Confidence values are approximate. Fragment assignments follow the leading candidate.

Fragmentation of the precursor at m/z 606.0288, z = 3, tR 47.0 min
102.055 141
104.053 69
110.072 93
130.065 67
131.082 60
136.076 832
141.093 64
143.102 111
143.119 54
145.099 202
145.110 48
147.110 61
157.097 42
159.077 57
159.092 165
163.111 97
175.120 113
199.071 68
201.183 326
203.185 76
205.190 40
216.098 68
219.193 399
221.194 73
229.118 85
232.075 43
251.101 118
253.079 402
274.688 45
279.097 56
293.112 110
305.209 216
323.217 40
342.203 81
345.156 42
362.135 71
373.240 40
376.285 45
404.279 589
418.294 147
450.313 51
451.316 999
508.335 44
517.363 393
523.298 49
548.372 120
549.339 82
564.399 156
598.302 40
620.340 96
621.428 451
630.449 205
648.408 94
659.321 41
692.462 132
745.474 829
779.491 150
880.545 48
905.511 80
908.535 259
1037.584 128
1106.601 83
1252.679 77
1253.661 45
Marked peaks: 451.32 y_1; 564.40 y_2; 621.43 y_3; 692.46 y_4; 779.49 y_5; 404.28 b_1; 517.36 b_2; 630.45 b_3; 745.47 b_4; 908.54 b_5; 1037.58 b_6; 1252.68 b_9; 1106.60 b_7-H2O; 376.29 a_1; 880.55 a_5; 131.08 internal SA-CO; 159.08 internal SA; 216.10 internal SAG; 229.12 internal LD; 251.10 internal DY-CO; 279.10 internal DY; 293.11 internal YE; 342.20 internal LLD; 102.06 imm(E); 136.08 imm(Y); 305.21 cleaved tag
Best candidate: (itraq8)-VLLDYESAGLK(itraq8) 99%
Formula: C69[13C]14H138N18[15N]2O24
Theoretical neutral mass: 1815.0603 Da
Precursor mass error: +2.3 ppm
Bond coverage: 10 of 10
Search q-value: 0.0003
Order not shown by the fragments: none

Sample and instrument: Taxonomy: Penaeus vannamei. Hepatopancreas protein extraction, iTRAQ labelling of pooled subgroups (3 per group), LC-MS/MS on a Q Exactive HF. Recorded for this sample: material: hepatopancreas; treatment: white spot syndrome virus infection; time: 12 h post infection. Protease: trypsin. The instrument in this experiment was Q Exactive HF.